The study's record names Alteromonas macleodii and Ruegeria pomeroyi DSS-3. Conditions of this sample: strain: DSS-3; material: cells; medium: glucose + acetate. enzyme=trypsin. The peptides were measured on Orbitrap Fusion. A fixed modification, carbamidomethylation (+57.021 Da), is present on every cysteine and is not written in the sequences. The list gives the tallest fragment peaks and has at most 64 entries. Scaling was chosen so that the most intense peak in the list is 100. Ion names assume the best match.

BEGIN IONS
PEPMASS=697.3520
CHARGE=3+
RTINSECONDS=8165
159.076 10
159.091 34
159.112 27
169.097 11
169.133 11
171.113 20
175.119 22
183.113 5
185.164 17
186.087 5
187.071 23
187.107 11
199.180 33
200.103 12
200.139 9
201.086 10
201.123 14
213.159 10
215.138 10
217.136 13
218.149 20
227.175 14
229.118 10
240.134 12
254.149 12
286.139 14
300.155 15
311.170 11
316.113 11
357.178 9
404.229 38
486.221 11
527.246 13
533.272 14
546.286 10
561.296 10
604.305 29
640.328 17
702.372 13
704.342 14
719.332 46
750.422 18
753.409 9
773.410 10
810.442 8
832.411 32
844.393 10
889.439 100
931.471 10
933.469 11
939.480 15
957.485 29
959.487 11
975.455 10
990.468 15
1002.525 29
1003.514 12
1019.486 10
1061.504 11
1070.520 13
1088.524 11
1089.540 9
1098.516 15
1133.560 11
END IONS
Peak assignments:
  159.08 int. GT
  159.09 immonium W
  171.11 int. LG
  187.07 int. EG
  199.18 a_2
  200.14 y_2-H2O
  201.09 int. AE
  201.12 y_2-NH3
  215.14 int. TL
  218.15 y_2
  227.18 b_2
  229.12 int. LD
  286.14 int. GLD
  300.16 int. LGE
  316.11 int. DAE
  357.18 int. GLDA
  404.23 y_3
  533.27 y_4
  604.31 y_5
  640.33 b_7-H2O
  719.33 y_6
  753.41 b_8-H2O
  832.41 y_7
  889.44 y_8
  939.48 b_10-H2O
  957.49 b_10
  1002.53 y_9
  1070.52 b_11-H2O
  1088.52 b_11
  1133.56 y_10
Match: ILGSEGTLGEMLGLDAEWAK
Probability correct: 99%
Formula: C92H148N22O31S; Mass error: -2.9 ppm; Bond coverage: 10 of 19; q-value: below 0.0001; Source protein: Glutamate/glutamine/aspartate/asparagine ABC transporter, periplasmic substrate-binding protein (SPO0519, Q5LW24); Protein positions: 316-335; Organism: Ruegeria pomeroyi; Order taken from the database: G3-E10, A19-K20